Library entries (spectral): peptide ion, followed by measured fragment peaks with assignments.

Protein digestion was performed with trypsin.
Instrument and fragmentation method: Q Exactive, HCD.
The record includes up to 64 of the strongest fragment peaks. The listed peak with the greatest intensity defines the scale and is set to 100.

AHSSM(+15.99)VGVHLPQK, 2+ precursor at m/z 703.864
110.072; 13.35 <Imm-H>
129.103; 11.21 <y1-H2O>
138.055; 10.88
143.082; 7.27
147.113; 14.53 <y1>
166.062; 9.86
175.119; 18.18
181.109; 19.85 <a2>
192.077; 18.13
197.129; 10.66
198.088; 15.43
201.123; 9.77
209.104; 98.24 <b2>
216.098; 7.82
226.119; 27.64
231.062; 18.68
232.141; 8.53
242.150; 17.76
258.146; 6.23 <y2-NH3>
275.172; 6.45 <y2>
290.147; 10.36
296.132; 18.64 <b3>
300.083; 10.21
317.110; 20.51
354.217; 6.29 <y3-H2O>
372.225; 86.91 <y3>
390.211; 14.53
428.141; 21.78
441.247; 100.00
485.311; 12.84 <y4>
530.201; 7.07 <b5>
539.786; 10.48
586.333; 37.11
587.347; 6.32
605.277; 6.98
619.268; 6.48
622.378; 9.76 <y5>
636.351; 7.92 <y12-CH4SO++>
663.362; 7.17
668.355; 13.56 <y12++>
671.867; 25.02 <precursor-CH4SO++>
686.351; 11.83
694.862; 15.05 <precursor-H2O++>
732.383; 8.42
756.328; 14.60
763.410; 6.64
778.462; 12.99 <y7>
784.433; 39.53
785.451; 10.20
827.415; 12.30
858.427; 8.89 <b9-CH4SO>
881.486; 97.27
922.420; 19.40 <b9>
936.452; 9.06
971.504; 14.14 <b10-CH4SO>
1007.516; 10.74 <a10>
1035.505; 22.36 <b10>
1064.494; 7.69
1065.499; 14.16
1111.600; 10.85 <y10>
1134.630; 24.83 <y11-CH4SO>
1164.570; 13.68
1189.563; 9.02
1198.630; 33.40 <y11>
Conf.: confident, 99%